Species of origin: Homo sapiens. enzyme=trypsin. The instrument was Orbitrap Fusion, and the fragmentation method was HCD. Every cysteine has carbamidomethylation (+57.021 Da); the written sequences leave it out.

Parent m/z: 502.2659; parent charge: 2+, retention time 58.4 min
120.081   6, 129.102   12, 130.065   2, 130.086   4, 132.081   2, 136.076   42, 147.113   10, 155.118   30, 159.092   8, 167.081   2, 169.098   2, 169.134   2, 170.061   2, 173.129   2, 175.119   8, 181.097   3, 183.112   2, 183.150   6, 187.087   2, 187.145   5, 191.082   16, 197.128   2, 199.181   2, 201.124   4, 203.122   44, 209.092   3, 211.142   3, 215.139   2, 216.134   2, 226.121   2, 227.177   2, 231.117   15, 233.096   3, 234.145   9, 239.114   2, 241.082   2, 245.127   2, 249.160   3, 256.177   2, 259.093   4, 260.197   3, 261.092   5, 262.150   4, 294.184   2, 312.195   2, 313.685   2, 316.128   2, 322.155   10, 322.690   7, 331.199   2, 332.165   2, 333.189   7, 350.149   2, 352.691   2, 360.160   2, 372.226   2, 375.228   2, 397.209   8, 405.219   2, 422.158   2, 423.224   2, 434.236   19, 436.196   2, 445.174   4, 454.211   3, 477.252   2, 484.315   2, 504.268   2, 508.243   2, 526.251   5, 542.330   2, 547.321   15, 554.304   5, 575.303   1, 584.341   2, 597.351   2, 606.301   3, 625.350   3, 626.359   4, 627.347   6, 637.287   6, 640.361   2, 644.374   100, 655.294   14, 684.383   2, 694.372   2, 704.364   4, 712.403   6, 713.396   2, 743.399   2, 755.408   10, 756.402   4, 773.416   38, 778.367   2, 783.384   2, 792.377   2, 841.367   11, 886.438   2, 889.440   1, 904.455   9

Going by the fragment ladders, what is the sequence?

Precursor m/z 502.2659 at 2+ works out to 1002.517 Da neutral mass.

y ladder (C-terminus first), start = water + proton (19.018):
y1 175.119: +156.101 = R
y2 262.150: +87.031 = S
y3 333.189: +71.039 = A
y4 434.236: +101.047 = T
y5 547.321: +113.085 = L/I
y6 644.374: +97.053 = P
y7 773.416: +129.042 = E
y8 904.455: +131.039 = M
From the last y ion to the whole peptide (MH+): 99.07 = V

b ladder from the N-terminus, baseline proton = 1.007:
b2 231.117: +230.110 = possibly E + T, or M + V
b3 360.160: +129.043 = E

Calculated mass 1002.517 Da; matched peptide VMEPLTASR. The ladders do not distinguish L from I.

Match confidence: 0.99
Marked peaks: y1 +R (175.12) | y2 +S (262.15) | y3 +A (333.19) | y4 +T (434.24) | y5 +L (547.32) | y6 +P (644.37) | y6^2+ (322.69) | y7 +E (773.42) | y8 +M (904.46) | b2 +VM (231.12) | b3 +E (360.16) | y2-NH3 (245.13) | y6-H2O (626.36) | y6-NH3 (627.35) | y6-H2O^2+ (313.69) | y7-H2O (755.41) | y8-H2O (886.44) | a2 (203.12) | a3 (332.17) | internal PL-CO (183.15) | internal LT-CO (187.15) | internal LT-H2O (197.13) | internal PL (211.14) | internal LT (215.14) | internal ME-CO (233.10) | internal ME (261.09) | internal PLT-H2O (294.18) | internal PLT (312.20)